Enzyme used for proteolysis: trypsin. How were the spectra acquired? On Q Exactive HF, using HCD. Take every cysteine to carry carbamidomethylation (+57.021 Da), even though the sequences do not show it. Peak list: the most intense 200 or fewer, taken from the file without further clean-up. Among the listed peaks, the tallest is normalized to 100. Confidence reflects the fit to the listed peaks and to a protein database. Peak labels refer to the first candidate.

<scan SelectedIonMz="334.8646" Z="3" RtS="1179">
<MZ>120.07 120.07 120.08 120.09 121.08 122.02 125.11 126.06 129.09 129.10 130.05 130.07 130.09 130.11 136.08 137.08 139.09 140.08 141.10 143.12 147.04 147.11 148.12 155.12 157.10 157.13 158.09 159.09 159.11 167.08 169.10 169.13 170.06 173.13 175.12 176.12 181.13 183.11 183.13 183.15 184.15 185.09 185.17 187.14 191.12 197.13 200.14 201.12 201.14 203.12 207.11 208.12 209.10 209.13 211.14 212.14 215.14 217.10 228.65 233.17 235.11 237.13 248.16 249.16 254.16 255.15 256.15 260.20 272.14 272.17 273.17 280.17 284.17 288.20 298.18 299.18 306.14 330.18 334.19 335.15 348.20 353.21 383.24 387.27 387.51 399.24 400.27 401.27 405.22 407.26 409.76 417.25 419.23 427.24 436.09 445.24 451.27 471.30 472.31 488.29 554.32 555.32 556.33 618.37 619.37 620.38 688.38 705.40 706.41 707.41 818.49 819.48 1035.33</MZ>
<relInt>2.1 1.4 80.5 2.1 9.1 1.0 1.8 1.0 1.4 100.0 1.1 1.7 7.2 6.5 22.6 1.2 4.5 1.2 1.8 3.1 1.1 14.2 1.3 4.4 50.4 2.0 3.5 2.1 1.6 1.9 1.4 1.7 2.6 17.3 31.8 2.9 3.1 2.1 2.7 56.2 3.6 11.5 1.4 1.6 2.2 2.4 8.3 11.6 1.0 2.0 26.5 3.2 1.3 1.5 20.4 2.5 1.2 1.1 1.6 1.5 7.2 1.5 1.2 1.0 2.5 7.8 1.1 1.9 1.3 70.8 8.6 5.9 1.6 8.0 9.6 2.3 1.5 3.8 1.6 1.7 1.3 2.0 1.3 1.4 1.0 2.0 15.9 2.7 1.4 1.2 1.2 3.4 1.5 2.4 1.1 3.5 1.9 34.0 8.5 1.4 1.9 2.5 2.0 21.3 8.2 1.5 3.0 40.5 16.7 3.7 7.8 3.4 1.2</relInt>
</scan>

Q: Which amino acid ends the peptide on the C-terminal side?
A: The residue is arginine (R).

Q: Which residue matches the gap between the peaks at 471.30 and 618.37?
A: Subtraction gives 147.07, which matches the residue mass of phenylalanine (F) (147.07).

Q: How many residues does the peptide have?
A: A total of 9 residues.

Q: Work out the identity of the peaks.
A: 175.12 is y1 +R; 272.17 is y2 +P; 400.27 is y3 +K; 471.30 is y4 +A; 618.37 is y5 +F; 705.40 is y6 +S; 353.21 is y6(2+); 818.49 is y7 +L; 185.09 is b2 +SP; 298.18 is b3 +L; 158.09 is y1-NH3; 254.16 is y2-H2O; 255.15 is y2-NH3; 383.24 is y3-NH3; 688.38 is y6-NH3; 167.08 is b2-H2O; 280.17 is b3-H2O; 157.10 is a2; 173.13 is int(LS-CO); 183.11 is int(LS-H2O); 183.15 is int(PL-CO); 200.14 is int(AK); 201.12 is int(LS); 207.11 is int(SF-CO); 211.14 is int(PL); 217.10 is int(SF-H2O); 235.11 is int(SF); 306.14 is int(SFA); 419.23 is int(LSFA); 445.24 is int(PLSF); 120.08 is F immonium; 121.08 is F immonium 13C; 176.12 is y1 13C; 184.15 is int(PL-CO) 13C; 201.14 is int(AK) 13C; 208.12 is int(SF-CO) 13C; 256.15 is y2-NH3 13C; 273.17 is y2 13C; 299.18 is b3 13C; 401.27 is y3 13C; 472.31 is y4 13C; 619.37 is y5 13C; 620.38 is y5 13C2; 706.41 is y6 13C; 707.41 is y6 13C2

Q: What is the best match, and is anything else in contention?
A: SPLSFAKPR, probability 0.90

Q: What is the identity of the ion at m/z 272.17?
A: The signal at m/z 272.17 is annotated y2: the last 2 residues (PR), charge 1+.